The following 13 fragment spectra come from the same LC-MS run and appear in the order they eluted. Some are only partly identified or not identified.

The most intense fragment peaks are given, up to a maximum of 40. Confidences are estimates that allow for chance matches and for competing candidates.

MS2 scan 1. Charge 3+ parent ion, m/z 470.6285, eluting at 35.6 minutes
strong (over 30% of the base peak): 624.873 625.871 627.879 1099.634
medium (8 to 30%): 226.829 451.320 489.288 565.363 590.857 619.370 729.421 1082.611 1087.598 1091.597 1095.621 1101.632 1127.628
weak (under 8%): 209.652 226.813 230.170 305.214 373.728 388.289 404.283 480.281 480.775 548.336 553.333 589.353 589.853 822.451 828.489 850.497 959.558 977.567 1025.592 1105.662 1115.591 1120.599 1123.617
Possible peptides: {"(tmtpro)-VRGEVNK(tmtpro)": 0.90}
Theoretical neutral mass: 1408.8647 Da | Mass error: -0.8 ppm | Matched intensity: 14% | Bonds covered: 5 of 6 | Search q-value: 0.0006
Identified fragments: 305.214 is whole tag; 373.728 is b4++; 404.283 is b1; 451.320 is y1; 480.281 is b6++; 548.336 is y2-NH3; 565.363 is y2; 729.421 is b4-NH3; 828.489 is b5-NH3; 850.497 is y5; 959.558 is b6

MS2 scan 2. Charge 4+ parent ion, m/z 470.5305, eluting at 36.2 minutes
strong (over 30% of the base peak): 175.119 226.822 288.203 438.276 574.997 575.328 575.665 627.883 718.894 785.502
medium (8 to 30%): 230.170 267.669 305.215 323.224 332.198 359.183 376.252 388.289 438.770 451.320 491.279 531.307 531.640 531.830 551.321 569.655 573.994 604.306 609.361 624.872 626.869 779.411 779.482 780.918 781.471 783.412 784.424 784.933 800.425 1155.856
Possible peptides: {"(tmtpro)-ADK(tmtpro)RPVNSDLR": 0.90}
Theoretical neutral mass: 1878.0932 Da | Mass error: -0.2 ppm | Matched intensity: 26% | Bonds covered: 6 of 10 | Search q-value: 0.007
Identified fragments: 175.119 is y1; 288.203 is y2; 305.215 is whole tag; 376.252 is b1; 491.279 is b2; 531.307 is b9+++; 531.640 is b9+++ 13C; 531.830 is b4-NH3++; 604.306 is y5; 800.425 is y7

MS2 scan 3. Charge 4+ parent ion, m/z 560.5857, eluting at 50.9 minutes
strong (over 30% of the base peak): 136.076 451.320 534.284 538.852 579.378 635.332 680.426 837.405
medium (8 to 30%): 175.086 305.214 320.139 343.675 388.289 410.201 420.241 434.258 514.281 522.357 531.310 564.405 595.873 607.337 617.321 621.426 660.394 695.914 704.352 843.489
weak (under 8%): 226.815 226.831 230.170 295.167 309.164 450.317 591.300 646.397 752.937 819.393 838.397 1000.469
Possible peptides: {"(tmtpro)-EPIK(tmtpro)NEANNGLK(tmtpro)": 0.99}
Theoretical neutral mass: 2238.3154 Da | Mass error: -0.7 ppm | Matched intensity: 31% | Bonds covered: 10 of 11 | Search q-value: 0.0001
Identified fragments: 305.214 is whole tag; 434.258 is b1; 451.320 is y1; 531.310 is b2; 538.852 is b4++; 564.405 is y2; 595.873 is b5++; 621.426 is y3; 660.394 is b6++; 695.914 is b7++; 752.937 is b8++

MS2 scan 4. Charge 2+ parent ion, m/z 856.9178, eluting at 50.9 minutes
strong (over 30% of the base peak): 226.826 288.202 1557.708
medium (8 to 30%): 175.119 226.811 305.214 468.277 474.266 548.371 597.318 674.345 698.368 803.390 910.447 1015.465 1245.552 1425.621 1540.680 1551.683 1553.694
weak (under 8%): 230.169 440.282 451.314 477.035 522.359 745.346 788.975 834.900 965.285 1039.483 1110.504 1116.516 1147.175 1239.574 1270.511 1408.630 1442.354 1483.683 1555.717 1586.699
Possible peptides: {"(tmtpro)-YETPDEAEADIR": 0.99}
Theoretical neutral mass: 1711.8225 Da | Mass error: -0.9 ppm | Matched intensity: 53% | Bonds covered: 8 of 11 | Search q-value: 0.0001
Identified fragments: 175.119 is y1; 288.202 is y2; 305.214 is whole tag; 440.282 is a1; 468.277 is b1; 474.266 is y4; 597.318 is b2; 674.345 is y6; 698.368 is b3; 803.390 is y7; 910.447 is b5; 1015.465 is y9; 1039.483 is b6; 1116.516 is y10; 1239.574 is b8; 1245.552 is y11; 1425.621 is b10

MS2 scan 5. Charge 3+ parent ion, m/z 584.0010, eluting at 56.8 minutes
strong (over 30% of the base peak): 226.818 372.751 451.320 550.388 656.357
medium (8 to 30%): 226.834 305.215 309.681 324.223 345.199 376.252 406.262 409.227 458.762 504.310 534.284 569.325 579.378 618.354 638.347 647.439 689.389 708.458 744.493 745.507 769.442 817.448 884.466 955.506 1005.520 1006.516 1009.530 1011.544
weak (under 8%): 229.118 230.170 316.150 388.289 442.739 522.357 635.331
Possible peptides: {"(tmtpro)-TYSLDASGTVK(tmtpro)": 0.99}
Theoretical neutral mass: 1748.9806 Da | Mass error: +0.3 ppm | Matched intensity: 40% | Bonds covered: 9 of 10 | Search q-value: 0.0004
Identified fragments: 305.215 is whole tag; 316.150 is int(SLD); 406.262 is b1; 451.320 is y1; 550.388 is y2; 569.325 is b2; 638.347 is b3-H2O; 656.357 is b3; 708.458 is y4; 769.442 is b4; 884.466 is b5; 955.506 is b6

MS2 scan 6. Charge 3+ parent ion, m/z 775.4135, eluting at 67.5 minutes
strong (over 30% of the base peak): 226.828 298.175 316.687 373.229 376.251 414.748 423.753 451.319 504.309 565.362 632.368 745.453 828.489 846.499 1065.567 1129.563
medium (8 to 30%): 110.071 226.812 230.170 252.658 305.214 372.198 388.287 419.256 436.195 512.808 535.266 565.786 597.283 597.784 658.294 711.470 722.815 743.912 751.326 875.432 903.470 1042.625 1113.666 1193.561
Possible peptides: {"(tmtpro)-AQQLTLTAPEM(ox)TALVGGM(ox)R": 0.90}
Theoretical neutral mass: 2323.2200 Da | Mass error: -0.6 ppm | Matched intensity: 45% | Bonds covered: 8 of 18 | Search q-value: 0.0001
Identified fragments: 305.214 is whole tag; 372.198 is y4-CH4SO; 376.251 is b1; 436.195 is y4; 504.309 is b2; 535.266 is y5; 597.283 is y11++; 597.784 is y11++ 13C; 632.368 is b3; 745.453 is b4; 828.489 is b5-H2O; 846.499 is b5; 903.470 is y9-CH4SO; 1042.625 is b7-H2O; 1113.666 is b8-H2O; 1129.563 is y11-CH4SO; 1193.561 is y11

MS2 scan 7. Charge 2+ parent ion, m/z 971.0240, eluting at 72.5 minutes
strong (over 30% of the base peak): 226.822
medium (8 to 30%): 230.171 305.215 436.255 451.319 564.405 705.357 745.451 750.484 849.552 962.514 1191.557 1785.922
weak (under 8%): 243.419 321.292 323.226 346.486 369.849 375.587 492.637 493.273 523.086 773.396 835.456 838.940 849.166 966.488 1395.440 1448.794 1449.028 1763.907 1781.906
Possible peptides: {"(tmtpro)-MGPDNGSEVWLK(tmtpro)": 0.99}
Theoretical neutral mass: 1940.0323 Da | Mass error: +0.6 ppm | Matched intensity: 36% | Bonds covered: 7 of 11 | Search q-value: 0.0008
Identified fragments: 305.215 is whole tag; 436.255 is b1; 451.319 is y1; 493.273 is b2; 564.405 is y2; 705.357 is b4; 750.484 is y3; 849.552 is y4; 962.514 is p-NH3++; 1191.557 is b9

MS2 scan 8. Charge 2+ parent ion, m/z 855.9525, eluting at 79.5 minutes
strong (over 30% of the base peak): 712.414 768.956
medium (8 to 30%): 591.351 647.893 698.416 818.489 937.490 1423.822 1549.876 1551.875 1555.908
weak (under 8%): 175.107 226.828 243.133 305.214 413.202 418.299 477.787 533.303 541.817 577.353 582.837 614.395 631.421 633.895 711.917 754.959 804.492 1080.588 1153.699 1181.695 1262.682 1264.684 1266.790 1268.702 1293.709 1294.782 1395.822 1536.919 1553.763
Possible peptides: {"(tmtpro)-AFLQELQEASDR": 0.60}
Identified fragments: 305.214 is whole tag

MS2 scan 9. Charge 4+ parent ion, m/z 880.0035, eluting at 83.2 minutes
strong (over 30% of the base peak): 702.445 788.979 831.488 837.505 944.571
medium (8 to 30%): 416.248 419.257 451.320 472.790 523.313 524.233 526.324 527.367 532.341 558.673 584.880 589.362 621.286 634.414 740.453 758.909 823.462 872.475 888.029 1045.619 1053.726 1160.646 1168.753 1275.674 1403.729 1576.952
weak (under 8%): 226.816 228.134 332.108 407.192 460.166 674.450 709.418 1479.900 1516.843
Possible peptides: {"(tmtpro)-NLGIELTDDQLNITPPPDVNGLK(tmtpro)K(tmtpro)": 0.99}
Theoretical neutral mass: 3516.0021 Da | Mass error: -4.9 ppm | Matched intensity: 41% | Bonds covered: 12 of 23 | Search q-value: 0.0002
Identified fragments: 332.108 is int(TDD); 407.192 is int(PPPD); 419.257 is b1; 451.320 is y1; 460.166 is int(TDDQ); 527.367 is y4++; 532.341 is b2; 589.362 is b3; 674.450 is a4; 702.445 is b4; 831.488 is b5; 944.571 is b6; 1045.619 is b7; 1053.726 is y4; 1160.646 is b8; 1275.674 is b9; 1403.729 is b10

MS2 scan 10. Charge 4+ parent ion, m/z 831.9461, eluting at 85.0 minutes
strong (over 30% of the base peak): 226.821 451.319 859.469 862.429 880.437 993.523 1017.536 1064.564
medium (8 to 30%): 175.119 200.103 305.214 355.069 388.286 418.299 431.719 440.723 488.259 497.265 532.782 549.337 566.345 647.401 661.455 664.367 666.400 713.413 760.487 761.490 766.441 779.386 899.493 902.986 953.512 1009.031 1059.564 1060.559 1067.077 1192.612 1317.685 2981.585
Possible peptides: {"(tmtpro)-LMDDTIAQVQTSGEAEK(tmtpro)WFDK(tmtpro)": 0.99}
Theoretical neutral mass: 3323.7529 Da | Mass error: +0.7 ppm | Matched intensity: 66% | Bonds covered: 18 of 20 | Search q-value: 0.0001
Identified fragments: 200.103 is int(AQ); 305.214 is whole tag; 418.299 is b1; 451.319 is y1; 549.337 is b2; 566.345 is y2; 664.367 is b3; 666.400 is y5++; 713.413 is y3; 766.441 is y7++; 779.386 is b4; 859.469 is y9++; 862.429 is b5-H2O; 880.437 is b5; 899.493 is y4; 902.986 is y10++; 953.512 is y11++; 993.523 is b6; 1009.031 is y12-NH3++; 1017.536 is y12++; 1064.564 is b7; 1067.077 is y13++; 1192.612 is b8

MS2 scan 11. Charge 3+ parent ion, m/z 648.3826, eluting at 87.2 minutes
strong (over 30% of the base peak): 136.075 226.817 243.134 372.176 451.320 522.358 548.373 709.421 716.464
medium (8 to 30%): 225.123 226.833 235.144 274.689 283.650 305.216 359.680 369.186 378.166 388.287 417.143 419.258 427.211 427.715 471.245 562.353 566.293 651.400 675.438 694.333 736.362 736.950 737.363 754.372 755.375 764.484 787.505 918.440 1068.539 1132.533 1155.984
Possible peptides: {"(ac)-SLEVFEK(tmtpro)LEAK(tmtpro)": 0.99}
Theoretical neutral mass: 1942.1272 Da | Mass error: -0.6 ppm | Matched intensity: 36% | Bonds covered: 7 of 10 | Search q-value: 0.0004
Identified fragments: 225.123 is b2-H2O; 243.134 is b2; 305.216 is whole tag; 372.176 is b3; 451.320 is y1; 471.245 is b4; 522.358 is y2; 651.400 is y3; 675.438 is int(EK(tmtpro)L); 709.421 is int(FEK(tmtpro)); 736.950 is y7++; 764.484 is y4

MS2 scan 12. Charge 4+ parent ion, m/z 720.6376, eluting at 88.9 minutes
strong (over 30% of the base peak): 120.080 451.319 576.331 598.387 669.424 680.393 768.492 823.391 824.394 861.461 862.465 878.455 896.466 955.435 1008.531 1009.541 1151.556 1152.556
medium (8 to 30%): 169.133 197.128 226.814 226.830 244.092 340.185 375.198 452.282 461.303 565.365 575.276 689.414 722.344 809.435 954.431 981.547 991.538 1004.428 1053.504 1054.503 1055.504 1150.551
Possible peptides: {"(tmtpro)-FLDESLPLENGSYQDVVAFK(tmtpro)": 0.99}
Theoretical neutral mass: 2878.5250 Da | Mass error: -1.3 ppm | Matched intensity: 45% | Bonds covered: 10 of 19 | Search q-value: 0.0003
Identified fragments: 120.080 is imm F; 244.092 is int(EN); 340.185 is int(PLE); 451.319 is y1; 452.282 is b1; 565.365 is b2; 598.387 is y2; 669.424 is y3; 680.393 is b3; 768.492 is y4; 809.435 is b4; 878.455 is b5-H2O; 896.466 is b5; 991.538 is b6-H2O; 1009.541 is b6
Apparently also in the isolation window: (tmtpro)-GVDLGDFPVMTFAEAER, charge 3, m/z 720.03; its peaks: 375.198 is y3; 461.303 is b2; 575.276 is y5; 576.331 is b3; 689.414 is b4; 722.344 is y6; 823.391 is y7; 861.461 is b6; 954.431 is y8; 1008.531 is b7; 1053.504 is y9; 1150.551 is y10

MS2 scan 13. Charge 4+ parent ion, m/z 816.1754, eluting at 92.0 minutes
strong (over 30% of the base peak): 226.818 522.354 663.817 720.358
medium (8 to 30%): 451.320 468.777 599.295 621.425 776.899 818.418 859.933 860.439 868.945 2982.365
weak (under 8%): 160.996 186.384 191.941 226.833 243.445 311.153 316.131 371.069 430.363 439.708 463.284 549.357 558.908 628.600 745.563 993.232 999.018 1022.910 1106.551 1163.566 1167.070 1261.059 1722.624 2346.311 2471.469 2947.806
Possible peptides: {"(tmtpro)-SAAYDFTHELLTTLEVDDPAM(ox)VAK(tmtpro)": 0.90}
Theoretical neutral mass: 3260.6772 Da | Mass error: -1.4 ppm | Matched intensity: 47% | Bonds covered: 10 of 23 | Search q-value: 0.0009
Identified fragments: 316.131 is int(PAM(ox)); 451.320 is y1; 463.284 is b2; 468.777 is y6++; 522.354 is y2; 599.295 is b8++; 621.425 is y3; 663.817 is b9++; 720.358 is b10++; 776.899 is b11++; 818.418 is b12-H2O++; 868.945 is b13-H2O++; 999.018 is b15++; 1163.566 is b18++

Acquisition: Proteins were digested with trypsin. Note that the instrument was Orbitrap Fusion Lumos.